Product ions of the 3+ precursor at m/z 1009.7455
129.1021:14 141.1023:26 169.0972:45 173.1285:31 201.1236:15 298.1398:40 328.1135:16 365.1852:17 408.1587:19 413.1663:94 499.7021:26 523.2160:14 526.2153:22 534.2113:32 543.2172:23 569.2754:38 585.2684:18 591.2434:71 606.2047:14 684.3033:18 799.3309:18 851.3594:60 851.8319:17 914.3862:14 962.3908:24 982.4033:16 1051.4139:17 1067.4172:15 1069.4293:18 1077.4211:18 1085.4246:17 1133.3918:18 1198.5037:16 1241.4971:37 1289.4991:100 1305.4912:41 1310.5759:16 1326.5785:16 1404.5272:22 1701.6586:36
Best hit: M[Oxidation]EKGEPYM[Oxidation]SIQPAEDPDDYDDGFSMK (prob. 0.99)
Formula: C128H187N29O50S3
Error: +0.1 ppm
Intensity explained: 78%
Bonds covered: 14 of 25
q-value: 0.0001
From protein: SWI/SNF-related matrix-associated actin-dependent regulator of chromatin subfamily E member 1 (SMARCE1, Q969G3)
Measured neutral mass: 3026.215 Da
Stretches of unproven order: M1-E5, P6-Y7, P12-E14, P16-D17, G22-F23, S24-K26
Peak annotations: 1289.4991 y11+ | 413.1663 PAED internal | 591.2434 b5+ | 851.3594 b7+ | 169.0972 PA internal | 298.1398 PAE internal | 569.2754 y5+ | 1701.6586 y15+ | 534.2113 b9-H2O++ | 173.1285 SI-CO internal | 141.1023 PA-CO internal | 499.7021 b8++ | 962.3908 y8+ | 543.2172 b9++ | 1404.5272 y12+ | 408.1587 PYM[Oxidation] internal | 799.3309 y7+ | 1077.4211 y9+ | 684.3033 y6+ | 1085.4246 b9+ | 365.1852 y3+ | 1326.5785 b11+ | 1198.5037 b10+ | 328.1135 DPD internal | 1067.4172 b9-H2O+ | 201.1236 SI internal | 129.1021 y1-H2O+ | 606.2047 PDDYD internal

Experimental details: The sample was digested using trypsin. The spectra were recorded with HCD fragmentation.